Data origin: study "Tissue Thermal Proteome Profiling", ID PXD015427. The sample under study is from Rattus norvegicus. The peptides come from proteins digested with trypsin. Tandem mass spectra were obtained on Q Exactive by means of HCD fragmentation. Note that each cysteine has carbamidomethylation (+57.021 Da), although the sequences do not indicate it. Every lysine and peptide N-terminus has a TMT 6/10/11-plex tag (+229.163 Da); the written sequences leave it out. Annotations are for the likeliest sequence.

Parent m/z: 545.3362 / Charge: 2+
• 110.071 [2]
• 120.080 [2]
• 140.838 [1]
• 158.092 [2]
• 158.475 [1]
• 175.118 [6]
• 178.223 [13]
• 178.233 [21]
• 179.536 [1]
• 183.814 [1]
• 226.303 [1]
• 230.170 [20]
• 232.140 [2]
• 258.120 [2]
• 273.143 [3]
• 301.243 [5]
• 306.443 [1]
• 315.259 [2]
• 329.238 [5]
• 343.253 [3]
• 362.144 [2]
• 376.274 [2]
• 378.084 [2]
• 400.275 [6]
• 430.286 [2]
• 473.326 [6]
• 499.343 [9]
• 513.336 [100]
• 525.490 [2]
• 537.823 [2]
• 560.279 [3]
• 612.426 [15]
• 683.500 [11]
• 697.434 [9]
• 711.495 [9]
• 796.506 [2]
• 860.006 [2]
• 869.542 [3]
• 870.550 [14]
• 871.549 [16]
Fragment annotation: 175.12: y1 +R; 232.14: y2 +G; 329.24: b1 +V; 400.28: b2 +A; 499.34: b3 +V; 612.43: b4 +L; 711.50: b5 +V; 158.09: y1-NH3; 362.14: y3-NH3; 697.43: y7-CH4SO; 301.24: a1; 683.50: a5; 513.34: precursor-CH4SO 2+; 230.17: intact tag
Shortlist:
- VAVLVM(+15.99)GR, very high, 99%
Mods: oxidation on M6; Molecular formula: C45[13C]4H89N12[15N]O12S; Calculated monoisotopic mass: 1088.6579 Da; Protein's organism: Rattus norvegicus; Precursor neutral mass: 1088.658 Da